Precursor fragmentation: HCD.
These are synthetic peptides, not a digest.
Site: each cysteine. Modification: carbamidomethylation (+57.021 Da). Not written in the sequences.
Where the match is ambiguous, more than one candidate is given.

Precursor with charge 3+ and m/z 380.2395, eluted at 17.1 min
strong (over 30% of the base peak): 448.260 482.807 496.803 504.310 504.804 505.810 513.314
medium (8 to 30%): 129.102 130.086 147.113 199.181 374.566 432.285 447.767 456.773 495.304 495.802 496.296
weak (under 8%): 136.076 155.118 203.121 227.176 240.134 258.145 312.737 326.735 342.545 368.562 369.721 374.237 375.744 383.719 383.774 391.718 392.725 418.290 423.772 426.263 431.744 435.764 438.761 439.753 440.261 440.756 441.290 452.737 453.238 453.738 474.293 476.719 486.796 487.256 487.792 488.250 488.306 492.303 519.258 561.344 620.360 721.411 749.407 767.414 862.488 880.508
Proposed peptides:
* ILLRRPNEK 0.99
Matched intensity: 59% | Backbone bonds with an ion: 5 of 8 | Observed mass: 1137.697 Da | Stretches of unproven order: L3-R5, P6-N7
Interpreted peaks:
147.113 y(1)
487.256 y(4)
456.773 y(7)(2+)
513.314 y(8)(2+)
342.545 y(8)(3+)
227.176 b(2)
326.735 b(5)(2+)
432.285 b(7)(2+)
496.803 b(8)(2+)
129.102 y(1)-H2O
130.086 y(1)-NH3
258.145 y(2)-H2O
391.718 y(6)-NH3(2+)
447.767 y(7)-H2O(2+)
448.260 y(7)-NH3(2+)
504.310 y(8)-H2O(2+)
504.804 y(8)-NH3(2+)
423.772 b(7)-NH3(2+)
199.181 a(2)
374.237 parent-H2O(3+)
374.566 parent-NH3(3+)